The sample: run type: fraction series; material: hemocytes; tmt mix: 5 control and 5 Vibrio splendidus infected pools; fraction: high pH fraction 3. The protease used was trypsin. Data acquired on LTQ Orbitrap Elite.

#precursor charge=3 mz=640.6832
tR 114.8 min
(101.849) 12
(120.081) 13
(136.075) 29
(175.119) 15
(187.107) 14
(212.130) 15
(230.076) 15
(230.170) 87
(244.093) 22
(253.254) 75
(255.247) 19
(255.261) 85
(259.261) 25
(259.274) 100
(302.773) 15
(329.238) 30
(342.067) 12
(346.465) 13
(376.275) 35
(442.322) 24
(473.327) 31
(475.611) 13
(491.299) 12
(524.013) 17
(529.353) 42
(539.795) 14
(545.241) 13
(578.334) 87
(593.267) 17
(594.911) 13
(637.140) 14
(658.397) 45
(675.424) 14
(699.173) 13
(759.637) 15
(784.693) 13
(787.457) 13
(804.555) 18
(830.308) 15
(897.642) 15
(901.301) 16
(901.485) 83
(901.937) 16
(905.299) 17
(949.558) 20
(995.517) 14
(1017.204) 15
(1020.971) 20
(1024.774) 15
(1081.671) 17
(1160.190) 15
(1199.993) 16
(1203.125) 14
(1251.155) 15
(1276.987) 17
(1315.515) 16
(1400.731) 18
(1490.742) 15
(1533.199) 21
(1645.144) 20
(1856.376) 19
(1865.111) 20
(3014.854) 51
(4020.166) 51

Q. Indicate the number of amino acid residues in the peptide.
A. Residues: 13.

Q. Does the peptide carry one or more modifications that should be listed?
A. Yes, the peptide is modified: a TMT 6/10/11-plex tag on the N-terminus and a TMT 6/10/11-plex tag on K13.

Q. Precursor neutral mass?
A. (m/z − 1.00728) × 3 = 1919.028 Da.

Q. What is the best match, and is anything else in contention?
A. (tmt)-VISEQDVNDISDK(tmt)
Certainty: confident, 99%
Could also be: none in contention

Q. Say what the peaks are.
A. 230.170 [whole tag], 329.238 [b1], 376.275 [y1], 442.322 [b2], 491.299 [y2], 529.353 [b3], 578.334 [y3], 658.397 [b4], 901.485 [b6]

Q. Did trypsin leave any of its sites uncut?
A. Missed sites: 0.

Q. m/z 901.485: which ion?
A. Peak m/z 901.485 -> b6: the first 6 residues (VISEQD), charge 1+.

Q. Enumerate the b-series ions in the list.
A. b1, b2, b3, b4 and b6.